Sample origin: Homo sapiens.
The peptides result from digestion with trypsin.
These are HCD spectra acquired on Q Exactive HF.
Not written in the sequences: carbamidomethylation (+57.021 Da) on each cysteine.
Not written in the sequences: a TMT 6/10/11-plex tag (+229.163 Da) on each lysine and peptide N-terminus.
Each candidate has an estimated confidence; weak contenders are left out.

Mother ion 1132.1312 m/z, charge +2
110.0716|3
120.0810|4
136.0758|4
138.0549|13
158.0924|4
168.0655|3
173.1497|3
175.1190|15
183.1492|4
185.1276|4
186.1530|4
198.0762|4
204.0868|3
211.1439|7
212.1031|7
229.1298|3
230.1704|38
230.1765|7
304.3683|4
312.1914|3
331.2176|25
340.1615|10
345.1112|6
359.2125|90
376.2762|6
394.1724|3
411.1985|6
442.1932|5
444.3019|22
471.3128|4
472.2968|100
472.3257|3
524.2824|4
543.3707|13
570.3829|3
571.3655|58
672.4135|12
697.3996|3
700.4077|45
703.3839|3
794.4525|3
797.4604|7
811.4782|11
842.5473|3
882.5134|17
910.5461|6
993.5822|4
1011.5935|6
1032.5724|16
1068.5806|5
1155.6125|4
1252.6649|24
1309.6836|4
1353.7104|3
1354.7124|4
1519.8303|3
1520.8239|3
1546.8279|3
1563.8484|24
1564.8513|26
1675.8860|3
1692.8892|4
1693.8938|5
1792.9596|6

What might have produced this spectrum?
ELVEPLTPSGEAPNQALLR
Assignment confidence: 99%
Alternative assignments: nothing close

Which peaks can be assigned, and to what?
158.0924	y1-NH3+
175.1190	y1+
183.1492	internal PL-CO
185.1276	internal AL
211.1439	internal PL
212.1031	internal PN
230.1704	tag ion
312.1914	internal PLT
331.2176	a1+
340.1615	internal PNQ
359.2125	b1+
411.1985	internal APNQ
442.1932	internal PSGEA
444.3019	a2+
472.2968	b2+
472.3257	y4+
524.2824	internal PNQAL
543.3707	a3+
571.3655	b3+
672.4135	a4+
697.3996	y6-NH3+
700.4077	b4+
794.4525	y7-NH3+
797.4604	b5+
811.4782	y7+
882.5134	y8+
910.5461	b6+
993.5822	b7-H2O+
1011.5935	b7+
1068.5806	y10+
1155.6125	y11+
1252.6649	y12+
1353.7104	y13+
1354.7124	y13+ 13C
1546.8279	y15-NH3+
1563.8484	y15+
1564.8513	y15+ 13C
1692.8892	y16+
1693.8938	y16+ 13C

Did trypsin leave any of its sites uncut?
None were missed.

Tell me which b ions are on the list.
b1, b2, b3, b4, b5, b6 and b7.

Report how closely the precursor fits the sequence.
That is an error of +2.5 ppm, since the calculated m/z is 1132.1284.